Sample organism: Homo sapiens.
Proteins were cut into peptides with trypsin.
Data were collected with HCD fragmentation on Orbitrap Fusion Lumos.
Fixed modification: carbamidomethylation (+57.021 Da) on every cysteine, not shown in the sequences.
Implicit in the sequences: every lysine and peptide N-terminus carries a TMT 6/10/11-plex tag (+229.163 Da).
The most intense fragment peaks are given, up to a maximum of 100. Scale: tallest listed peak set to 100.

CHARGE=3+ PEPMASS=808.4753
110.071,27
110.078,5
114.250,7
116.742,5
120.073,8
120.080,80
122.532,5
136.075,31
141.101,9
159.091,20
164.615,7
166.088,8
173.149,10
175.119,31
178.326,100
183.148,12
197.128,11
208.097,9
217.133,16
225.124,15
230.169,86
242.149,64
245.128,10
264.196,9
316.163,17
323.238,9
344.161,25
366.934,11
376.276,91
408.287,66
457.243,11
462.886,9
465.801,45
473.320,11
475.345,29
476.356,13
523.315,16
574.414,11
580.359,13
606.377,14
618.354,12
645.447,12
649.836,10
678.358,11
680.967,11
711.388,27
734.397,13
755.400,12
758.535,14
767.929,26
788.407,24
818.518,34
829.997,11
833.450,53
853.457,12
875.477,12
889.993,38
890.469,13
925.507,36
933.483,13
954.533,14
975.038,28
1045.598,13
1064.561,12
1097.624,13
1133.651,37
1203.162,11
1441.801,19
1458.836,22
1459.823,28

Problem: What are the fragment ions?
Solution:
120.080 F immonium
230.169 cleaved tag
376.276 y1
475.345 y2
574.414 y3
645.447 y4
711.388 b9^2
758.535 y5
767.929 b10^2
788.407 b6
818.518 y10^2
833.450 b11^2
889.993 b12^2
925.507 b13^2
975.038 b14^2

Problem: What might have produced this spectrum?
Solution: GELSGDFEKLMLAVVK (99%)

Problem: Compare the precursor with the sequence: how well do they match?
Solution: The calculated m/z equals 808.4777; accordingly, the error equals -3.0 ppm.

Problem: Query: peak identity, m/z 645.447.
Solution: m/z 645.447 is due to y4, that is, the last 4 residues (AVVK), charge 1+.

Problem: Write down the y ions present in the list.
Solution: y1, y2, y3, y4, y5 and y10.